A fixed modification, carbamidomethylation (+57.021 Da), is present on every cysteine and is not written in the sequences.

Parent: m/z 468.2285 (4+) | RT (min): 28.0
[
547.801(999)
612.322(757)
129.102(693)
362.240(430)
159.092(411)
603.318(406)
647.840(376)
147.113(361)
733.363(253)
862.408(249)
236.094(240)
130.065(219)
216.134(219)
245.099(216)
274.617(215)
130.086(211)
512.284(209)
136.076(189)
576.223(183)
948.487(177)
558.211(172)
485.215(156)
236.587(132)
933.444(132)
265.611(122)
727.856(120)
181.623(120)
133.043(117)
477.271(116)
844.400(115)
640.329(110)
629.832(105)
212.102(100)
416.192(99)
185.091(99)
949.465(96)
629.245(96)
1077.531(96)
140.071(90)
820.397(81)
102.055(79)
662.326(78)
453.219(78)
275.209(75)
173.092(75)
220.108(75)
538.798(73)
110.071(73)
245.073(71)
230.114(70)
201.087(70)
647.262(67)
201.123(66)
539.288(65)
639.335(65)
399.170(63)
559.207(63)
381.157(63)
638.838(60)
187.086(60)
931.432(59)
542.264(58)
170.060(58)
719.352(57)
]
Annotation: 147.113 [y1 +K], 275.209 [y2 +K], 362.240 [y3 +S], 181.623 [y3++], 477.271 [y4 +D], 640.329 [y5 +Y], 512.284 [y8++ +NRI], 547.801 [y9++ +A], 612.322 [y10++ +E], 647.840 [y11++ +A], 727.856 [y12++ +C], 230.114 [b2 +QT], 416.192 [b3 +W], 576.223 [b4 +C], 647.262 [b5 +A], 129.102 [y1-H2O], 130.086 [y1-NH3], 538.798 [y9-H2O++], 539.288 [y9-NH3++], 603.318 [y10-H2O++], 638.838 [y11-H2O++], 212.102 [b2-H2O], 399.170 [b3-NH3], 558.211 [b4-H2O], 629.245 [b5-H2O], 173.092 [internal-AE-CO], 201.087 [internal-AE], 216.134 [internal-SK], 102.055 [imm. E], 133.043 [imm. C(cam)], 136.076 [imm. Y], 159.092 [imm. W], 639.335 [y11-H2O++ isotope]
Peptide call: QTWCAEANRIYDSKK (confident, 99%)
Chemical formula: C80H124N24O26S; Error: +0.5 ppm; Matched intensity: 67%; Stretches of unproven order: Q1-T2, N8-I10

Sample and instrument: Recorded for this sample: run type: standard. Fragmentation by HCD. The sample consists of synthetic peptides.